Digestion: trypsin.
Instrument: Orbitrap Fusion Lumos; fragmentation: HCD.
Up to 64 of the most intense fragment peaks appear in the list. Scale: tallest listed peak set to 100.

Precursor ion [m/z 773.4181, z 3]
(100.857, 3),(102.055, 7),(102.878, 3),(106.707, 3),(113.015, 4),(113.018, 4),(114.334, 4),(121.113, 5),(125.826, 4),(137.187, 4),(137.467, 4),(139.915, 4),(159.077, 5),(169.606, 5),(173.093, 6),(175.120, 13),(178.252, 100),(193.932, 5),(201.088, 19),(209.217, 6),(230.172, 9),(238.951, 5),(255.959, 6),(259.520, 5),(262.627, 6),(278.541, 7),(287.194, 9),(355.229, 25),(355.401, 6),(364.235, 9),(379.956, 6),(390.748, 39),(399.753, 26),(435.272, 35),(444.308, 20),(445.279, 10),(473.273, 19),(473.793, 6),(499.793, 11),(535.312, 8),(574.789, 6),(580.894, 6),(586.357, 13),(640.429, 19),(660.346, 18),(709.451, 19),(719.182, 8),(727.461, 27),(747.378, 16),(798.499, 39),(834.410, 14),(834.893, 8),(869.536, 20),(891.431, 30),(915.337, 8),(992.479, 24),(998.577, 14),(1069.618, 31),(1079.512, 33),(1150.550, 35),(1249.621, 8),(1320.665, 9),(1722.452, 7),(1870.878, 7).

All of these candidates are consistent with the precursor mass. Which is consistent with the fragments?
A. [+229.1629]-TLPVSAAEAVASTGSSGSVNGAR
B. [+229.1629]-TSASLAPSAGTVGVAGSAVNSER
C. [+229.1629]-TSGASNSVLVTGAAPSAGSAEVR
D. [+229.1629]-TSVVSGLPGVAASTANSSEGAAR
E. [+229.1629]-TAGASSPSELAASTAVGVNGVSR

Answer A: [+229.1629]-TLPVSAAEAVASTGSSGSVNGAR.

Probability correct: 0.99
Fragment matches: b6 798.50, y13 1150.55, y12 1079.51, b9 1069.62, y10 891.43, b5 727.46, y11 992.48, b7 869.54, b2 444.31, b5-H2O 709.45, internal AE 201.09, b4 640.43, y7 660.35, y8 747.38, y9 834.41, b8 998.58, y1 175.12, intact tag 230.17, y15 1320.67, y14 1249.62, imm. E 102.06, internal AE-CO 173.09, internal SA 159.08